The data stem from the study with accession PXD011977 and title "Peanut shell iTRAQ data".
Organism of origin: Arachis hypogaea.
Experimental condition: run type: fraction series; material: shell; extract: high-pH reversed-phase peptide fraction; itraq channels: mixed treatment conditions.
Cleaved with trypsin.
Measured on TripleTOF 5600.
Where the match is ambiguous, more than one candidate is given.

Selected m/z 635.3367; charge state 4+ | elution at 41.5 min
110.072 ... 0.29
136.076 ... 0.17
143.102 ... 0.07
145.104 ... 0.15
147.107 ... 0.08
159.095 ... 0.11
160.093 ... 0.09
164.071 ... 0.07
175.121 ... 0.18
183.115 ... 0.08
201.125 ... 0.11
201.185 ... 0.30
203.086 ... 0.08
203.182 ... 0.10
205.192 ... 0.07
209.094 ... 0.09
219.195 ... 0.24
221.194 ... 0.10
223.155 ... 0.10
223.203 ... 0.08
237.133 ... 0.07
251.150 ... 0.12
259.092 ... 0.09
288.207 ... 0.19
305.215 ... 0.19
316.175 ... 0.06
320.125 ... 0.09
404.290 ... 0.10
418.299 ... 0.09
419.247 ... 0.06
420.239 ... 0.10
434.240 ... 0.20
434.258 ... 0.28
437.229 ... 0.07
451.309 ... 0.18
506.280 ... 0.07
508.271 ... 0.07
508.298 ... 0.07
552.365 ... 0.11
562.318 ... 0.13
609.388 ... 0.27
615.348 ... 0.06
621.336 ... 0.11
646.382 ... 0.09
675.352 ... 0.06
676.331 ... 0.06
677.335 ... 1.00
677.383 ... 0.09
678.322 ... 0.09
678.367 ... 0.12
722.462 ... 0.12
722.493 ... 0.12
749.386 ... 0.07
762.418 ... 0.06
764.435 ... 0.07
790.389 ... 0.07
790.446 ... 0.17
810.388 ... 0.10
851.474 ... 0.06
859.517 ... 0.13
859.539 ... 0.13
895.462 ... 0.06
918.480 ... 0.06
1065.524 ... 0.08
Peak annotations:
mz,ion
110.072,immonium H
305.215,whole tag
434.258,b1
451.309,y1
552.365,y2
562.318,b2
609.388,y3
621.336,y14 3+
677.335,b3
722.462,y4
859.539,y5
918.480,b5
1065.524,b6
Assignment: [iTRAQ8plex]-EQDIQM[Oxidation]MLAAEVHLGTK[iTRAQ8plex] - 80%; alternatively [iTRAQ8plex]-EQDIQMM[Oxidation]LAAEVHLGTK[iTRAQ8plex] - 15%
Neutral mass: 2537.318 Da